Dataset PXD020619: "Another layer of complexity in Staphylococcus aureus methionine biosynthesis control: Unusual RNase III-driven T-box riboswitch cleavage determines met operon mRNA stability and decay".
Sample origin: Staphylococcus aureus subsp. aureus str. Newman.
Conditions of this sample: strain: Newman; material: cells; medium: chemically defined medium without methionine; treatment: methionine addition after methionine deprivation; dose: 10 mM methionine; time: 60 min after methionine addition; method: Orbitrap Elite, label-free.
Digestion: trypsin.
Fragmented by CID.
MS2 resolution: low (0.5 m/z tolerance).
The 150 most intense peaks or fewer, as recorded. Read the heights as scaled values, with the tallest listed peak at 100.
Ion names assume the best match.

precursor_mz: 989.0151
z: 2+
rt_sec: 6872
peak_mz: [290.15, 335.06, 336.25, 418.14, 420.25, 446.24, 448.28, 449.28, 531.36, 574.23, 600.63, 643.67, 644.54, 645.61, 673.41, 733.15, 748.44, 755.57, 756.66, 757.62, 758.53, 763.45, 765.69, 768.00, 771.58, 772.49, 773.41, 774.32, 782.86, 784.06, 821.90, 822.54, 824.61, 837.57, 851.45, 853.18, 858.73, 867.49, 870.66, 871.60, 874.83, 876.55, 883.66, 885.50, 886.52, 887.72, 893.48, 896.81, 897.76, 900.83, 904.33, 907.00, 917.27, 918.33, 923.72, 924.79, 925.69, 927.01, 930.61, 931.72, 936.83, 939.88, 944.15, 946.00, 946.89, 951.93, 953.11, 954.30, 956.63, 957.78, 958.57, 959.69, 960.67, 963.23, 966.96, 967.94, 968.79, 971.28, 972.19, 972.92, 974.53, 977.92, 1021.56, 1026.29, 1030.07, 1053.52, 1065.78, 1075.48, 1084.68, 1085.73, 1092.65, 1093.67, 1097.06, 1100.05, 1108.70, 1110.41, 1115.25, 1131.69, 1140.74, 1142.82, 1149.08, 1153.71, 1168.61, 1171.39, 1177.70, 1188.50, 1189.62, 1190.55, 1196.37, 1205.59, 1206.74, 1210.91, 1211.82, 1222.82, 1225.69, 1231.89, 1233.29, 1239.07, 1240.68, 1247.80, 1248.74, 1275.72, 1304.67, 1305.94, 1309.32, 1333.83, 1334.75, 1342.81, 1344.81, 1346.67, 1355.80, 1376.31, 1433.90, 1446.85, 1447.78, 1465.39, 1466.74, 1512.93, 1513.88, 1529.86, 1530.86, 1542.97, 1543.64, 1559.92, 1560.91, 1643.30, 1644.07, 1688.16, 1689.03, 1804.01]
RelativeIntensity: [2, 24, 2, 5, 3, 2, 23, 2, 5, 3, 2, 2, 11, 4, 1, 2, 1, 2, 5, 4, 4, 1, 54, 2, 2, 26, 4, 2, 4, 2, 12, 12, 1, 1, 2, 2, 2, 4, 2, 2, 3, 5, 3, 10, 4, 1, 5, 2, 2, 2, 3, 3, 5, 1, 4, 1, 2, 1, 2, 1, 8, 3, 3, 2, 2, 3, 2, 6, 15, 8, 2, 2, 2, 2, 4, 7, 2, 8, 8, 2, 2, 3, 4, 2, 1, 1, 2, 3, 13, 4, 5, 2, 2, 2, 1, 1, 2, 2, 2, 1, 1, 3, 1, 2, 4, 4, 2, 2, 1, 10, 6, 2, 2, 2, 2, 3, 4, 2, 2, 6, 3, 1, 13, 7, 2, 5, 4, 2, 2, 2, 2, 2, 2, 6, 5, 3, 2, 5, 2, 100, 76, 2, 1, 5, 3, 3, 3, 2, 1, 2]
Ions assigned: 290.15 is y2 +DR, 418.14 is y3 +Q, 531.36 is y4 +L, 644.54 is y5 +L, 772.49 is y6 +Q, 885.50 is y7 +I, 956.63 is y8 +A, 1084.68 is y9 +Q, 1247.80 is y10 +Y, 1304.67 is y11 +G, 1529.86 is y13 +PQ, 765.69 is y13^2, 821.90 is y14^2 +I, 335.06 is b2 +[+57.0215]-YN, 448.28 is b3 +I, 893.48 is b7, 1021.56 is b8 +Q, 1092.65 is b9 +A, 1205.59 is b10 +I, 1333.83 is b11 +Q, 1446.85 is b12 +L, 1559.92 is b13 +L, 867.49 is y7-H2O, 1512.93 is y13-NH3, 876.55 is b7-NH3, 1075.48 is b9-NH3, 420.25 is a3, 1177.70 is a10, 449.28 is b3 iso1, 645.61 is y5 iso1, 773.41 is y6 iso1, 886.52 is y7 iso1, 957.78 is y8 iso1, 1085.73 is y9 iso1, 1093.67 is b9 iso1, 1206.74 is b10 iso1, 1248.74 is y10 iso1, 1334.75 is b11 iso1, 1447.78 is b12 iso1, 1513.88 is y13-NH3 iso1, 1530.86 is y13 iso1, 1560.91 is b13 iso1
Best match: [+57.0215]-YNIPQGYQAIQLLQDR
Conf.: medium